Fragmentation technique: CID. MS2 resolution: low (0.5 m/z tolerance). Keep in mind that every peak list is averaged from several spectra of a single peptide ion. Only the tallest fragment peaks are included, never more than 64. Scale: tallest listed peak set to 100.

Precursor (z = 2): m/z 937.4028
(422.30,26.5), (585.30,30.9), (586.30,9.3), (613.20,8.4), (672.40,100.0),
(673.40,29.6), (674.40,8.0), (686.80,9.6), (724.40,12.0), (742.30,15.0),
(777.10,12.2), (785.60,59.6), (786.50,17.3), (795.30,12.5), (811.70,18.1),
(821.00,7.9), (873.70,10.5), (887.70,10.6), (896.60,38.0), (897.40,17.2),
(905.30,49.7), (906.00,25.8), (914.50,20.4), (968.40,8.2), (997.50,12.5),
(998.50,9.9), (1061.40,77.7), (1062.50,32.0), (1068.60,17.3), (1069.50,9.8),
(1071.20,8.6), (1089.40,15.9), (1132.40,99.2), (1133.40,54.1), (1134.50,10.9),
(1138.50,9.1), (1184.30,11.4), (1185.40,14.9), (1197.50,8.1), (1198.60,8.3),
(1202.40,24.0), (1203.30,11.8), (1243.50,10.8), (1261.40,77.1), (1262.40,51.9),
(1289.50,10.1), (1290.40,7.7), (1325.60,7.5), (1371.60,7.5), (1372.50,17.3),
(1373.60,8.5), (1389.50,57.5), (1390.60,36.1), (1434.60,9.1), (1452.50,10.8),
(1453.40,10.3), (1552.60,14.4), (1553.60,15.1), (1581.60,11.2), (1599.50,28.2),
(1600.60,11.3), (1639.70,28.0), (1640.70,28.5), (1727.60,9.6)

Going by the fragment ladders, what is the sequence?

The precursor appears at m/z 937.4028 with charge 2+; its neutral mass is 1872.791 Da.

y fragments, read from the C-terminus, starting with one water and one proton (19.018):
y? 422.30: +403.28 = a gap, not read here
y? 585.30: +163.00 = Y
y? 672.40: +87.10 = S
y? 785.60: +113.20 = L/I
y? 914.50: +128.90 = E
y? 1061.40: +146.90 = maybe F, or M(+15.99)
y? 1132.40: +71.00 = A
y? 1261.40: +129.00 = E
y? 1389.50: +128.10 = K/Q
y? 1552.60: +163.10 = Y
y? 1639.70: +87.10 = S
Delta mass, final y ion to intact peptide (MH+): 234.10 = a gap, not read here

b ions, from the N-terminus, starting at a proton (1.007):
b? 613.20: +612.19 = a gap, not read here
b? 742.30: +129.10 = E
b? 1089.40: +347.10 = a gap, not read here
b? 1202.40: +113.00 = L/I
b? 1289.50: +87.10 = S
b? 1452.50: +163.00 = Y
b? 1599.50: +147.00 = F
b? 1727.60: +128.10 = a gap that may be K/Q, or A + G (this step gives no order)
Subtracting water and the last b ion from MH+: 128.19 = K/Q

Combined: (234.10 Da)SY(K/Q)EA(146.90 Da)ELSYF(128.10 Da)(K/Q). These steps give only the mass of each gap. Leu and Ile weigh the same, so both are written L.

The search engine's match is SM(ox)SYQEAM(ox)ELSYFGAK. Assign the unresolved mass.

Gap 234.10 -> SM(ox) (234.067)
Gap 146.90 -> M(ox) (147.035)
Gap 128.10 -> GA (128.059)
Its calculated mass is 1872.791 Da, and the precursor gives 1872.791.

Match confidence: 99%
Peak identities: 422.30: y4 | 585.30: y5 | 672.40: y6 | 785.60: y7 | 914.50: y8 | 1061.40: y9 | 1132.40: y10 | 1261.40: y11 | 1389.50: y12 | 1552.60: y13 | 777.10: y13^2 | 1639.70: y14 | 613.20: b5 | 742.30: b6 | 1089.40: b9 | 1202.40: b10 | 1289.50: b11 | 1452.50: b12 | 1599.50: b13 | 1727.60: b15 | 1243.50: y11-H2O | 1371.60: y12-H2O | 1372.50: y12-NH3 | 724.40: b6-H2O | 795.30: b7-H2O | 1071.20: b9-H2O | 1184.30: b10-H2O | 1185.40: b10-NH3 | 1434.60: b12-H2O | 1581.60: b13-H2O | 586.30: y5 M+1 | 673.40: y6 M+1 | 786.50: y7 M+1 | 1062.50: y9 M+1 | 1133.40: y10 M+1 | 1203.30: b10 M+1 | 1262.40: y11 M+1 | 1290.40: b11 M+1 | 1373.60: y12-NH3 M+1 | 1390.60: y12 M+1 | 1453.40: b12 M+1 | 1553.60: y13 M+1 | 1600.60: b13 M+1 | 1640.70: y14 M+1